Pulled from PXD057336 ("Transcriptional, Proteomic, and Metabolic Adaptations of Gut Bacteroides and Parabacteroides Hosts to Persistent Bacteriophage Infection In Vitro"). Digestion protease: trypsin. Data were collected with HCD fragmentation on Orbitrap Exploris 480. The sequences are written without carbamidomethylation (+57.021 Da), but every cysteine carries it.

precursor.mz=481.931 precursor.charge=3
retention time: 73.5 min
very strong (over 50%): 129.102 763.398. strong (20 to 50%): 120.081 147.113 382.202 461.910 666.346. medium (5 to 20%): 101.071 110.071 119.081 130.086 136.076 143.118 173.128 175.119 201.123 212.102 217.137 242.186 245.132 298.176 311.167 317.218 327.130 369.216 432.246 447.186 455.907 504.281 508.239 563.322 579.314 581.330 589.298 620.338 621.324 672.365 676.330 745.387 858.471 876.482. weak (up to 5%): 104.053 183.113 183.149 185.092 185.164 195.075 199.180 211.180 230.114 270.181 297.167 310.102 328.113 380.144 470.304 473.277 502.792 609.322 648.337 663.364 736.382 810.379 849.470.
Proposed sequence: TQD[Dehydrated]IKLPSFDGLK - 0.45; or T[Dehydrated]QDIKLPSFDGLK - 0.40
Too few site-determining ions to place the modification firmly.
Measured neutral mass: 1442.771 Da
Matched peaks for the leading candidate:
mz,ion
147.11,y1
317.22,y3
432.25,y4
579.31,y5
666.35,y6
763.40,y7
382.20,y7 2+
876.48,y8
502.79,y9 2+
230.11,b2
327.13,b3
129.10,y1-H2O
130.09,y1-NH3
242.19,y2-H2O
648.34,y6-H2O
745.39,y7-H2O
858.47,y8-H2O
663.36,y12-NH3 2+
212.10,b2-H2O
310.10,b3-NH3
185.09,int. PS
298.18,int. LPS
447.19,int. PSFD
101.07,Q immonium
120.08,F immonium